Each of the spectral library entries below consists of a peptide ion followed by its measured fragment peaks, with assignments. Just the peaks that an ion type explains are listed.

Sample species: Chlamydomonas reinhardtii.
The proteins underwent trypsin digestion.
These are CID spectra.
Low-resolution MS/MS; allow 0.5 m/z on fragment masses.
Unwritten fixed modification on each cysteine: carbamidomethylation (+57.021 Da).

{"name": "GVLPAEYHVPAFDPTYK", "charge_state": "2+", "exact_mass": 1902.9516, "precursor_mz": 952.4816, "mz": [490.3,508.4,509.3,623.4,730.5,818.1,867.5,868.4,874.7,920.5,921.6,938.5,939.5,966.5,967.6,1037.6,1038.6,1174.6,1175.6,1281.7,1337.7,1338.7,1396.7,1397.7,1634.8,1635.9], "i": [0.080,0.419,0.065,0.046,0.042,0.872,0.155,0.052,0.233,0.152,0.056,1.000,0.340,0.462,0.165,0.170,0.073,0.211,0.122,0.052,0.143,0.086,0.542,0.255,0.152,0.102], "assignment": ["y4-H2O+","y4+","y4+ isotope","y5+","b7+","y14++","b8+","b8+ isotope","y15++","y8-H2O+","y8-H2O+ isotope","y8+","y8+ isotope","b9+","b9+ isotope","y9+","y9+ isotope","y10+","y10+ isotope","b12+","y11+","y11+ isotope","b13+","b13+ isotope","y14+","y14+ isotope"]}
Conf.: very high, 99%

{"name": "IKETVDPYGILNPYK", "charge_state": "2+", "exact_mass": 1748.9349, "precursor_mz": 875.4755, "mz": [371.3,407.3,504.4,521.3,553.4,571.4,572.4,634.4,658.5,668.4,686.5,687.4,804.6,805.5,819.2,866.6,946.5,1003.5,1064.7,1065.6,1116.6,1117.6,1179.7,1180.6,1229.8,1230.8,1278.7,1279.7,1343.8,1344.8,1379.8,1380.8,1490.8,1508.8,1509.8], "i": [0.042,0.099,0.027,0.055,0.043,0.121,0.030,0.076,0.027,0.077,0.462,0.149,0.070,0.046,0.157,0.101,0.032,0.027,1.000,0.645,0.069,0.048,0.502,0.333,0.081,0.055,0.105,0.089,0.156,0.117,0.168,0.137,0.047,0.232,0.237], "assignment": ["b3+","y3+","y4-NH3+","y4+","b5-H2O+","b5+","b5+ isotope","y5+","a6+","b6-H2O+","b6+","b6+ isotope","y7+","y7+ isotope","y14++","precursor-H2O++","b8+","b9+","y9+","y9+ isotope","b10+","b10+ isotope","y10+","y10+ isotope","b11+","b11+ isotope","y11+","y11+ isotope","b12+","b12+ isotope","y12+","y12+ isotope","y13-H2O+","y13+","y13+ isotope"]}
Conf.: very high, 99%